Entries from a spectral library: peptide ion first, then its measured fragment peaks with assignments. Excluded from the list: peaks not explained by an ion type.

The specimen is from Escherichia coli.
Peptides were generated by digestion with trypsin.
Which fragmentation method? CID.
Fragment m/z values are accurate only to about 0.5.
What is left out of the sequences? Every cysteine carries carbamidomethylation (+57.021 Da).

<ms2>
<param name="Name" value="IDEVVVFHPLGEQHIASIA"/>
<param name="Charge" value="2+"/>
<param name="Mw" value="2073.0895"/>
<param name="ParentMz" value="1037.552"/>
<x>655.33 759.87 809.47 857.52 893.09 911.45 921.60 923.51 927.66 936.63 939.47 940.44 984.11 993.12 1135.66 1136.70 1149.65 1206.78 1272.72 1273.71 1335.66 1419.77 1463.79 1518.77 1519.83</x>
<rel>3 3 3 41 56 4 3 9 48 29 19 4 100 33 24 5 7 3 12 3 7 12 8 9 3</rel>
<ion>"b6" "y14++" "y15++" "b15++" "b16++" "a8" "b8-H2O" "y17++" "b17-H2O++" "b17++" "b8" "b8 isotope" "b18-H2O++" "b18++" "y11" "y11 isotope" "b10" "b11" "y12" "y12 isotope" "b12" "y13" "b13" "y14" "y14 isotope"</ion>
</ms2>
Reliability: 0.99